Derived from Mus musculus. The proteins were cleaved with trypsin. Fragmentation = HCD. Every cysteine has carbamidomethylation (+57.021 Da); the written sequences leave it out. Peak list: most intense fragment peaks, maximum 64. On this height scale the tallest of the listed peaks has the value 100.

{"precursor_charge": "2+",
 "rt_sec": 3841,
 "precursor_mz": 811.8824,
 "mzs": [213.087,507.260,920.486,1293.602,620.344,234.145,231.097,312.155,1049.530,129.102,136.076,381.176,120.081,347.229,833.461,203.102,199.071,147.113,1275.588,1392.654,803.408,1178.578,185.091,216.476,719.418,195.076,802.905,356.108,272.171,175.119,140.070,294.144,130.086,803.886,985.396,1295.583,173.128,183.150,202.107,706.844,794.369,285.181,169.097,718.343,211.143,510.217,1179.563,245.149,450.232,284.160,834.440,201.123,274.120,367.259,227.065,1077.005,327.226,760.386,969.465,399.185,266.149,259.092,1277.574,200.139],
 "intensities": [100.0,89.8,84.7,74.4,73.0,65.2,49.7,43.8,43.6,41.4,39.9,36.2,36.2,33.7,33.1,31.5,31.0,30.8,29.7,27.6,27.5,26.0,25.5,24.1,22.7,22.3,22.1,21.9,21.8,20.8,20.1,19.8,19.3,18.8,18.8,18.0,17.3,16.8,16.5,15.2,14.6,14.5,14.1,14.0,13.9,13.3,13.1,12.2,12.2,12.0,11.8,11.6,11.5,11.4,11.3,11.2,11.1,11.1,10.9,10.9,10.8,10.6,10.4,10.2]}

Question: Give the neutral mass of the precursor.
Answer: That works out to 1621.750 Da: (m/z − 1.00728) × 2.

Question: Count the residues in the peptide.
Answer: 14 residues in total.

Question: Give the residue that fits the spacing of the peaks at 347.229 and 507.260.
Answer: Gap 160.031: cysteine (C) with carbamidomethylation, residue mass 160.031.

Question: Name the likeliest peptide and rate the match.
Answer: ETVS[Formyl]EESNVLCLSK
Conf.: probable
Could also be: none

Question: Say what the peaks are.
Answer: y1 at 147.113, y2 at 234.145, y3 at 347.229, y4 at 507.260, y5 at 620.344, y6 at 719.418, y7 at 833.461, y8 at 920.486, y9 at 1049.530, y10 at 1178.578, y11 at 1293.602, y12 at 1392.654, b2 at 231.097, y1-18 at 129.102, y1-17 at 130.086, y11-18 at 1275.588, b2-18 at 213.087, b3-18 at 312.155, a2 at 203.102, int. TV-28 at 173.128, int. TV at 201.123, int. EE at 259.092, int. LC at 274.120

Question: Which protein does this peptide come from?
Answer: Elongation factor 2 (Eef2, P58252), residues 581 to 594.

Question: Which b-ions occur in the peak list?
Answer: b2.